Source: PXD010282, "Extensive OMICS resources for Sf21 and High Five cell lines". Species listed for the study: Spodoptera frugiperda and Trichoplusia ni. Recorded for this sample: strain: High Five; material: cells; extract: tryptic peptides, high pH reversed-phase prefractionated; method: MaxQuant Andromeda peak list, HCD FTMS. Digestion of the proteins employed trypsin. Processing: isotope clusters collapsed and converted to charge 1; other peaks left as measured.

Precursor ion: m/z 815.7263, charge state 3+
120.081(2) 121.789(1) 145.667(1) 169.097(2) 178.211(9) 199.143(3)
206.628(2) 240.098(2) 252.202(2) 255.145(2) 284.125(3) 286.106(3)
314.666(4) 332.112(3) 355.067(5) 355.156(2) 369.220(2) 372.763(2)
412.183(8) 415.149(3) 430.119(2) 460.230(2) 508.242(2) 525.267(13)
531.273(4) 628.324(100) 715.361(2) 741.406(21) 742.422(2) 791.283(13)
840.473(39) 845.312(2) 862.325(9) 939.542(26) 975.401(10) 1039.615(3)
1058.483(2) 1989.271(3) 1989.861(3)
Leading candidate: GPEQLC(+47.98)DALTDSEVVVIPAGMPR, probable
Mods: trioxidation on C6 | Elemental formula: C102H169N27O38S2 | Theoretical neutral mass: 2444.1563 Da | Mass error: +0.3 ppm | Matched intensity: 83% | From protein: Malate dehydrogenase (LOC113495992, A0A7E5VRR1) | Protein's organism: Trichoplusia ni | Measured neutral mass: 2444.157 Da | Order taken from the database: G1-E3, C6-D7, T10-V14, G20-R23
Peak identities: 169.097 is int(PA) | 199.143 is int(VV) | 255.145 is y2-17 | 284.125 is b3 | 314.666 is y6(2+) | 332.112 is int(DSE) | 412.183 is b4 | 460.230 is y4 | 508.242 is b5-17 | 525.267 is b5 | 531.273 is y5 | 628.324 is y6 | 741.406 is y7 | 791.283 is b7 | 840.473 is y8 | 845.312 is b8-17 | 862.325 is b8 | 939.542 is y9 | 975.401 is b9